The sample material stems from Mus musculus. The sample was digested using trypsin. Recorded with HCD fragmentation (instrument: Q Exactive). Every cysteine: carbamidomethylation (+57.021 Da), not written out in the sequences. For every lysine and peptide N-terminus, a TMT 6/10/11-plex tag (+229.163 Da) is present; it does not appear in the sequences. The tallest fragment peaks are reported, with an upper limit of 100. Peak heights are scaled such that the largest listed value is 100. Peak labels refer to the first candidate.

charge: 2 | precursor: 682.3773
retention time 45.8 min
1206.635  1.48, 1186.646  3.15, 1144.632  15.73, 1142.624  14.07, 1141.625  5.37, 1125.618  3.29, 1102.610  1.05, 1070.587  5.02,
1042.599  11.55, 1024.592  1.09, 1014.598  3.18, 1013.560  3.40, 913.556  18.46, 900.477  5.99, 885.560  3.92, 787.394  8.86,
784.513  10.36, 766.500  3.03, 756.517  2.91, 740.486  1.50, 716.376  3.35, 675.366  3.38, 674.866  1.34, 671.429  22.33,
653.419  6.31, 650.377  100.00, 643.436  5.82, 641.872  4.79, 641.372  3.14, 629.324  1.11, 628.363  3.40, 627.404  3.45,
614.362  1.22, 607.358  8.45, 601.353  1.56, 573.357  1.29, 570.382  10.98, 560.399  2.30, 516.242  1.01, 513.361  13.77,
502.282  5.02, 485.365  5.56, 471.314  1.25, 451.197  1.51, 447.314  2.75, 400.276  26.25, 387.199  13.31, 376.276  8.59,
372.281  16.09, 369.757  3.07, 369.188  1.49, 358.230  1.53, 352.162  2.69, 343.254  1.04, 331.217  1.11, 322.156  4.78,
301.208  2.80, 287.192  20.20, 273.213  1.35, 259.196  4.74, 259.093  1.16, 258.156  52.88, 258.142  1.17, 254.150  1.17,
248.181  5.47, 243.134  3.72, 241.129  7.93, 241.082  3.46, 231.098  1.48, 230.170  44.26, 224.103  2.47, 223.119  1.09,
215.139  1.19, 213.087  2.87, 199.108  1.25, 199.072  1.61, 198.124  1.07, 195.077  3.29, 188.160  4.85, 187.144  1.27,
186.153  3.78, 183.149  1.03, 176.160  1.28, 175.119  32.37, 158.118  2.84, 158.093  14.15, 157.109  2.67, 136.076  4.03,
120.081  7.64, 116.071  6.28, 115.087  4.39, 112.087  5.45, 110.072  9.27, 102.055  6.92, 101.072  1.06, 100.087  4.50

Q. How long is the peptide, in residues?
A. Peptide length = 10 residues.

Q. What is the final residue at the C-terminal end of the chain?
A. R (arginine).

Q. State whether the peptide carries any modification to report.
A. Yes, it is modified: oxidation on M9.

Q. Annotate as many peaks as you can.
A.
- imm. E, 102.06
- imm. R-NH3, 112.09
- y1-H2O, 157.11
- y1-NH3, 158.09
- y1, 175.12
- cleaved tag, 230.17
- y2-CH4SO, 258.16
- a1, 259.20
- b1, 287.19
- y2, 322.16
- a2, 372.28
- y3-CH4SO, 387.20
- b2, 400.28
- y3, 451.20
- a3, 485.37
- b3, 513.36
- y4-CH4SO, 516.24
- b4, 570.38
- y5-CH4SO, 629.32
- a5, 643.44
- precursor-CH4SO 2+, 650.38
- b5-H2O, 653.42
- b5, 671.43
- a6, 756.52
- b6-H2O, 766.50
- b6, 784.51
- y7-CH4SO, 787.39
- a7, 885.56
- y8-CH4SO, 900.48
- b7, 913.56
- y9-CH4SO, 1013.56
- a8, 1014.60
- b8-H2O, 1024.59
- b8, 1042.60

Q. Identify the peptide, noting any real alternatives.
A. GLLGTLEEM[Oxidation]R
Certainty: 99%
Next best: -

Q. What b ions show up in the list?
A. b1, b2, b3, b4, b5, b6, b7 and b8.

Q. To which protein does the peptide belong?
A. Myosin-3 (Myh3, P13541), residues 769 to 778 (other genes whose proteins hold it: 1).

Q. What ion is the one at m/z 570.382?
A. m/z 570.382 is b4: the first 4 residues (GLLG), charge 1+.

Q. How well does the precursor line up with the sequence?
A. The expected m/z is 682.3763, making the error +1.5 ppm.